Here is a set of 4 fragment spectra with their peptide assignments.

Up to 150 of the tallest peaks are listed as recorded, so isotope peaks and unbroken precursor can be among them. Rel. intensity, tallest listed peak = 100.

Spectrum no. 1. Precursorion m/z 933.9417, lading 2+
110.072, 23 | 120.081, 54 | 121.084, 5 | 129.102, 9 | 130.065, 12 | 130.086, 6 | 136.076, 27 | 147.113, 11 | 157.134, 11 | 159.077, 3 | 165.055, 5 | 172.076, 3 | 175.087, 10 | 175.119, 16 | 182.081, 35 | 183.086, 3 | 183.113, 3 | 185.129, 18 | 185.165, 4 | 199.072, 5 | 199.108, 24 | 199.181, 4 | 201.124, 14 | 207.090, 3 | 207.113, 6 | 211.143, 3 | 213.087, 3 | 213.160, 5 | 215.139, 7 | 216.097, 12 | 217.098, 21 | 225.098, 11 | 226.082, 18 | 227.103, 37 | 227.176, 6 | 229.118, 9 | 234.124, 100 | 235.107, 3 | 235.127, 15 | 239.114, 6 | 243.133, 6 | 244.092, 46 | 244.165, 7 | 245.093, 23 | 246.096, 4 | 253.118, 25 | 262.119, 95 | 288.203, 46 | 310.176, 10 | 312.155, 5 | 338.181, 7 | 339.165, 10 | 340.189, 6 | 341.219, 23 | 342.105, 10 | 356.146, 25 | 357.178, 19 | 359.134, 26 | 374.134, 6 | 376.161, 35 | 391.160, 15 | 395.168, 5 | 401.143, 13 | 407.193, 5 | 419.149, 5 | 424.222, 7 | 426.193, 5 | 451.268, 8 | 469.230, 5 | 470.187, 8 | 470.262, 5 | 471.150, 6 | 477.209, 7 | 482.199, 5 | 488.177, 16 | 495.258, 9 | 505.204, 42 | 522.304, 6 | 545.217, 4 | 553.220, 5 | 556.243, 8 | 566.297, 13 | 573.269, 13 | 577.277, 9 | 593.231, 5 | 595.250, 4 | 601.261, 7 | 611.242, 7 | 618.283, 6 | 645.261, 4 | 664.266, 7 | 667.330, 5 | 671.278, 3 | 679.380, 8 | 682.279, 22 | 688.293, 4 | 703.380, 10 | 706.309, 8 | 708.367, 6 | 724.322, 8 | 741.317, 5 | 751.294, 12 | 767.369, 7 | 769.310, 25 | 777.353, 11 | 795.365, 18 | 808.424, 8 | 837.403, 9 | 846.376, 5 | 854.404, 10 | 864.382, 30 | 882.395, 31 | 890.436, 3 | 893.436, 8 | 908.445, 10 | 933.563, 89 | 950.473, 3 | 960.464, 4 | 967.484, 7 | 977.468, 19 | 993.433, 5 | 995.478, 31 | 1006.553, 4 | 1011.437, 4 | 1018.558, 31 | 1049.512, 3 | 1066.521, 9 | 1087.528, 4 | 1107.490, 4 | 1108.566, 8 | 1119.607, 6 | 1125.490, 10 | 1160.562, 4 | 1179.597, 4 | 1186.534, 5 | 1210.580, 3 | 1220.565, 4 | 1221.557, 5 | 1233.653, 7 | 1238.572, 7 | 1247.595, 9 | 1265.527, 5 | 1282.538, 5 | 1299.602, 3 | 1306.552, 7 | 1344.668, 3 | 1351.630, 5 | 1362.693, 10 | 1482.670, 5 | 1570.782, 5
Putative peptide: YDPEENTPLELAANYK
Probability: 90%
PTMs: none; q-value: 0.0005; Order taken from the database: Y1-E4, P8-L9
Ions assigned:
147.11 y1
310.18 y2
424.22 y3
495.26 y4
566.30 y5
679.38 y6
808.42 y7
1018.56 y9
1119.61 y10
1233.65 y11
1362.69 y12
129.10 y1-18
130.09 y1-17
407.19 y3-17
1344.67 y12-18
1570.78 y14-18
136.08 immonium Y

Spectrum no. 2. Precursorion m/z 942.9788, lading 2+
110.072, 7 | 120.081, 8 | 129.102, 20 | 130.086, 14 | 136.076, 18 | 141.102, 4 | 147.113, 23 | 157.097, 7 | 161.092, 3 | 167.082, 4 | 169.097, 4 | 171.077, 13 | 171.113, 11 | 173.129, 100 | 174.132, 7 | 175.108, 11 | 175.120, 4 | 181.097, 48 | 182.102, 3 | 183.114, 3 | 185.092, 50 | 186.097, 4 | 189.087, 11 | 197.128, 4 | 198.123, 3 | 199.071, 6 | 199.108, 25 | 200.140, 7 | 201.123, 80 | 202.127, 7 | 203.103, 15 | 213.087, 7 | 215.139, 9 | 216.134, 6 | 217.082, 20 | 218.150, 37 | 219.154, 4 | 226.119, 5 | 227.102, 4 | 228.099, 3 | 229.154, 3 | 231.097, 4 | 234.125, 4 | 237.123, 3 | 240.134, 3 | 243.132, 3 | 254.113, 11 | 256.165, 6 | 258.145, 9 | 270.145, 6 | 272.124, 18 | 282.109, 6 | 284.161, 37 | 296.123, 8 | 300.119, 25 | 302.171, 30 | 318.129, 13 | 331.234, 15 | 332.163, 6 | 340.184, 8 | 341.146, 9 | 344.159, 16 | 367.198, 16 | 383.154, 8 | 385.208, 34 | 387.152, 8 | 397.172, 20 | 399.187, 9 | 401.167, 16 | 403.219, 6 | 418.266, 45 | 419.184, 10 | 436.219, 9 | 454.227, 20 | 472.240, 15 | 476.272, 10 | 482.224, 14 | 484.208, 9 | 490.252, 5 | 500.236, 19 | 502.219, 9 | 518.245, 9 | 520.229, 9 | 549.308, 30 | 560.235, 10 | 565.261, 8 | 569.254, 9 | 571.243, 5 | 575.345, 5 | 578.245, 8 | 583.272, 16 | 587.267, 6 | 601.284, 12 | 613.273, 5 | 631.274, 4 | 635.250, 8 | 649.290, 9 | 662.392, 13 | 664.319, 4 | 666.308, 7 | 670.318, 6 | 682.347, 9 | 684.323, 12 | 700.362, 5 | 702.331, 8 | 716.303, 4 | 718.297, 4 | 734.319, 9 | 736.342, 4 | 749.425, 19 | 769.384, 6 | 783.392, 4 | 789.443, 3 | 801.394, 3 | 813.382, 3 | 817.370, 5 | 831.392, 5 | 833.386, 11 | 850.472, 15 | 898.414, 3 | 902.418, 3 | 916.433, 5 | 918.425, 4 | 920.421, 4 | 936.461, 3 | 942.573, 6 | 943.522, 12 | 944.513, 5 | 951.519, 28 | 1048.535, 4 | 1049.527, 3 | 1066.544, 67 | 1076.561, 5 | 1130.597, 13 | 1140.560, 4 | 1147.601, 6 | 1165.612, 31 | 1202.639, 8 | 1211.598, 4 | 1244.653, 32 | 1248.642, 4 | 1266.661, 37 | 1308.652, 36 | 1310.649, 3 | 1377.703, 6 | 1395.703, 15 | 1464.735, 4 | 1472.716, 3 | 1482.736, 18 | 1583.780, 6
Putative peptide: SLTTSETVDTTSLMSIAK
Probability: 99%
PTMs: none; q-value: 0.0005; Order taken from the database: S1-L2
Ions assigned:
147.11 y1
218.15 y2
331.23 y3
418.27 y4
549.31 y5
662.39 y6
749.43 y7
850.47 y8
951.52 y9
1066.54 y10
1165.61 y11
1266.66 y12
1395.70 y13
1482.74 y14
1583.78 y15
201.12 b2
302.17 b3
403.22 b4
490.25 b5
129.10 y1-18
130.09 y1-17
200.14 y2-18
1048.54 y10-18
1147.60 y11-18
1248.64 y12-18
1377.70 y13-18
1464.74 y14-18
783.39 y15-18^2
183.11 b2-18
284.16 b3-18
385.21 b4-18
472.24 b5-18
601.28 b6-18
702.33 b7-18
801.39 b8-18
916.43 b9-18
173.13 a2
161.09 internal TS-28
171.08 internal TS-18
175.11 internal TT-28
185.09 internal TT-18
189.09 internal TS
197.13 internal LT-18
199.07 internal SE-18
203.10 internal TT
213.09 internal ET-18
215.14 internal LT
217.08 internal SE
231.10 internal ET
300.12 internal TSE-18
318.13 internal TSE
332.16 internal SLM
174.13 a2+i
186.10 internal TT-18+i
202.13 b2+i
219.15 y2+i

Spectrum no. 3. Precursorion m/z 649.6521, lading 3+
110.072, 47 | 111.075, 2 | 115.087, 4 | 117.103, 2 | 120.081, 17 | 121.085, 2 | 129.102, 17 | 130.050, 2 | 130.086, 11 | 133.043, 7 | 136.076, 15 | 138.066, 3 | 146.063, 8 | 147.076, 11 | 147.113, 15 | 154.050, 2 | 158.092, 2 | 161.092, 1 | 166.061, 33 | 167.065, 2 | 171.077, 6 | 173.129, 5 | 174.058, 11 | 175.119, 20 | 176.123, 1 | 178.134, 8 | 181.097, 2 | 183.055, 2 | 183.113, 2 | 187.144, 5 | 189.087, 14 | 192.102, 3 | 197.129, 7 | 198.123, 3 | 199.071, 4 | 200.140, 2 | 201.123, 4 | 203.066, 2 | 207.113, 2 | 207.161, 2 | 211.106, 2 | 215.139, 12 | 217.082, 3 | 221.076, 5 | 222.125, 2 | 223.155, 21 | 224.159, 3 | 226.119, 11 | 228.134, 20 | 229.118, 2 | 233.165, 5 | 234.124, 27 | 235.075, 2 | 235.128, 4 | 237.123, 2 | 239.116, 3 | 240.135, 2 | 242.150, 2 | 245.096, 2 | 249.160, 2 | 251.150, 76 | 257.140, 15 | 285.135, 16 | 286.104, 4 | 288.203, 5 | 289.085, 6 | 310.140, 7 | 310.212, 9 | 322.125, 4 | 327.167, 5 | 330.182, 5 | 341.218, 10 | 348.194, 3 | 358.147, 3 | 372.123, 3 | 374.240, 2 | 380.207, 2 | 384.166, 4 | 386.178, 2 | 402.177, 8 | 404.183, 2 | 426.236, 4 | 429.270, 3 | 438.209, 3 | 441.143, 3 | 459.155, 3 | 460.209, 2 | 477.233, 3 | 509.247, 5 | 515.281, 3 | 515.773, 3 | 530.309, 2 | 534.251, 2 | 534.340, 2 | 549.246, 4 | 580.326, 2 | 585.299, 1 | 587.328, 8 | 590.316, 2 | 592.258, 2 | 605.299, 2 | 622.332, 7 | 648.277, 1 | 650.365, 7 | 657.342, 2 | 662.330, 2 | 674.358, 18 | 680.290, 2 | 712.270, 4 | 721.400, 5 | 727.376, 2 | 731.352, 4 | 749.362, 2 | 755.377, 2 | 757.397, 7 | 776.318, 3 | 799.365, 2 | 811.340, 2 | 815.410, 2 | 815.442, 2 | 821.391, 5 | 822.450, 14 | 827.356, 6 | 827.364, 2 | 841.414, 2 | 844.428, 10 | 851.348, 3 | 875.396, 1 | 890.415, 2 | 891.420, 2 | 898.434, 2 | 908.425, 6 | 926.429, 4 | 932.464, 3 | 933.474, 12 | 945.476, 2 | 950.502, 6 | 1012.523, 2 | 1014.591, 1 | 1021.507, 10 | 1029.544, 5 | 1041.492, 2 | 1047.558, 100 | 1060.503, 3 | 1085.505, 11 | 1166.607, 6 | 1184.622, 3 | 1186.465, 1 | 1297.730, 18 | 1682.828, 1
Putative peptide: YTHFISIPM[Oxidation]NHTDVQK
Probability: 90%
PTMs: oxidation on M9; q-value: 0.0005; Order taken from the database: Y1-T2, P8-M9, T12-D13, V14-Q15
Ions assigned:
147.11 y1
374.24 y3
590.32 y5
727.38 y6
841.41 y7
1085.51 y9
1682.83 y14
402.18 b3
549.25 b4
662.33 b5
749.36 b6
129.10 y1-18
130.09 y1-17
1021.51 y9-64
534.25 y9-18^2
384.17 b3-18
731.35 b6-18
844.43 b7-18
237.12 a2
110.07 immonium H
120.08 immonium F
136.08 immonium Y
111.08 immonium H+i
121.09 immonium F+i

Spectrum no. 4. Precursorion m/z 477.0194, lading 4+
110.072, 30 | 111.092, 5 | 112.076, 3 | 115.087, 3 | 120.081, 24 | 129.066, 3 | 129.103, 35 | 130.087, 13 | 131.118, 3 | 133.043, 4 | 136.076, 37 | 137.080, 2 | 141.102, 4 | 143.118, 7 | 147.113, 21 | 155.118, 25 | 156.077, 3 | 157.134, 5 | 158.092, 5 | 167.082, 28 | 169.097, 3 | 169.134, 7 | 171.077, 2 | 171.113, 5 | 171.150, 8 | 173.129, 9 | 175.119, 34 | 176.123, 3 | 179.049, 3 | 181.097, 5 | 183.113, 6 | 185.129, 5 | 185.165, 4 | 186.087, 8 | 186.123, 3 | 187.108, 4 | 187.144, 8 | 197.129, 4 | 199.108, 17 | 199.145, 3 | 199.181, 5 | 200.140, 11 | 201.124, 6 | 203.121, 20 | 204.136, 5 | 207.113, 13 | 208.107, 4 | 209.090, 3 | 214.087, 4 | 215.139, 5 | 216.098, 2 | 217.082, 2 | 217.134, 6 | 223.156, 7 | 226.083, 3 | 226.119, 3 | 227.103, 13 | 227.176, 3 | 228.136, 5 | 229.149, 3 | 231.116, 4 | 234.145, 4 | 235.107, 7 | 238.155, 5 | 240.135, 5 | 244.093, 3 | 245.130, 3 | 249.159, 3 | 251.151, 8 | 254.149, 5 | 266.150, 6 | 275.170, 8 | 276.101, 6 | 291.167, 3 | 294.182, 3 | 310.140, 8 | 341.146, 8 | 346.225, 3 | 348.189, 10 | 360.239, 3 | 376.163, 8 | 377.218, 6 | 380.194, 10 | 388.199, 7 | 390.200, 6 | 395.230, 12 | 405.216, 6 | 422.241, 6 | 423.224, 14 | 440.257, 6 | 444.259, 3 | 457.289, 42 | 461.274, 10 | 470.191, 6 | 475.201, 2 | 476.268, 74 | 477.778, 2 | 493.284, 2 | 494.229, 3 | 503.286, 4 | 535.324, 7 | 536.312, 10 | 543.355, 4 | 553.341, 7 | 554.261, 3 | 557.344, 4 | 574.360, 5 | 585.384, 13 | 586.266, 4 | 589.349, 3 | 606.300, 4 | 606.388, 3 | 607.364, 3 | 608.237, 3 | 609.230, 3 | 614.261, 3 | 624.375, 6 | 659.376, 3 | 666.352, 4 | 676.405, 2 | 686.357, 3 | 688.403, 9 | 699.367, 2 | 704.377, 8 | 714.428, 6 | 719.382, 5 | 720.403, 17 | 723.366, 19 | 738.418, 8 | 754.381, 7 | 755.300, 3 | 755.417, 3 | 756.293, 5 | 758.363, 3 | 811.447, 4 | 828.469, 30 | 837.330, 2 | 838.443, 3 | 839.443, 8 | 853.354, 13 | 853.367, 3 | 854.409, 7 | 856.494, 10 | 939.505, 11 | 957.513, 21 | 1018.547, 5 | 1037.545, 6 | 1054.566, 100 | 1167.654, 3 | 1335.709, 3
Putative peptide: QPTLLANIPENEKPGKR
Probability: 99%
PTMs: none; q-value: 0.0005; Order taken from the database: Q1-P2, T3-L5, G15-K16
Ions assigned:
175.12 y1
360.24 y3
457.29 y4
229.15 y4^2
585.38 y5
714.43 y6
828.47 y7
957.51 y8
1054.57 y9
1167.65 y10
226.12 b2
553.34 b5
624.38 b6
738.42 b7
158.09 y1-17
811.45 y7-17
939.51 y8-18
1037.55 y9-17
1335.71 y12-17
208.11 b2-18
209.09 b2-17
310.14 b3-17
422.24 b4-18
423.22 b4-17
535.32 b5-18
536.31 b5-17
720.40 b7-18
341.15 internal PEN
470.19 internal PENE
176.12 y1+i

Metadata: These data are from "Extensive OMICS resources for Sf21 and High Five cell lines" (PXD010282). Species in the dataset: Spodoptera frugiperda and Trichoplusia ni. Digestion of the proteins employed trypsin. Charge deconvolution was applied to those fragments whose charge was readable.